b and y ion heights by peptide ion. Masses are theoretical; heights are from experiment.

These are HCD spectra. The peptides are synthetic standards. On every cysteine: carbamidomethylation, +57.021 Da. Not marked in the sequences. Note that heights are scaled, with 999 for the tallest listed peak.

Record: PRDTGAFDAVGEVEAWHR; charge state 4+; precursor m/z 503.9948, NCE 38
175.1190 543 y1
254.1611 63 b2
299.6508 53 b6^2
312.1779 239 y2
399.2063 130 y6^2
430.6985 221 b8^2
470.2358 63 b4
492.2383 261 y8^2
498.2572 260 y3
527.2573 308 b5
541.7725 70 y9^2
569.2943 501 y4
598.2944 999 b6
698.3369 476 y5
745.3628 107 b7
797.4053 352 y6
860.3897 338 b8
931.4268 139 b9
983.4694 448 y8

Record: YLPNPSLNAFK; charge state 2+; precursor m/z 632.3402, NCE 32
147.1128 53 y1
277.1547 102 b2
294.1812 61 y2
365.2183 42 y3
374.2074 3 b3
388.7187 124 y7^2
445.7402 36 y8^2
479.2613 101 y4
488.2504 6 b4
494.2665 261 y9^2
550.8086 15 y10^2
585.3031 9 b5
592.3453 57 y5
679.3774 65 y6
776.4301 999 y7
890.4730 125 y8
970.4993 21 b9
987.5258 298 y9
1100.6099 3 y10

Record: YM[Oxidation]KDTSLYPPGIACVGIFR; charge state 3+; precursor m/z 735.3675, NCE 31
175.1190 34 y1
311.1060 18 b2
322.1874 12 y2
376.1996 5 y6^2
428.1995 5 b7^2
435.2714 5 y3
439.2010 8 b3
492.2929 49 y4
509.7311 3 b8^2
545.2973 216 y10^2
554.2279 17 b4
558.2575 5 b9^2
591.3613 27 y5
593.8237 999 y11^2
635.2946 4 b11^2
655.2756 11 b5
675.3553 7 y12^2
742.3076 8 b6
751.3920 54 y6
822.4291 108 y7
855.3917 41 b7
935.5131 17 y8
992.5346 53 y9
1018.4550 75 b8
1089.5874 210 y10
1186.6401 75 y11

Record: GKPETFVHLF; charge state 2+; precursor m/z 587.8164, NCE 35
166.0863 101 y1
186.1237 903 b2
279.1703 304 y2
283.1765 29 b3
380.2054 49 b7^2
412.2191 27 b4
416.2292 999 y3
448.7349 88 b8^2
495.2582 367 y8^2
513.2667 16 b5
515.2977 159 y4
559.3057 30 y9^2
660.3351 23 b6
662.3661 102 y5
759.4036 139 b7
763.4138 311 y6
892.4564 201 y7
896.4625 97 b8
989.5091 345 y8

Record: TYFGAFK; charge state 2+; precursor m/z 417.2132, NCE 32
147.1128 206 y1
265.1183 163 b2
285.1577 13 y5^2
294.1812 326 y2
365.2183 92 y3
366.6894 13 y6^2
422.2398 327 y4
569.3082 999 y5
732.3715 155 y6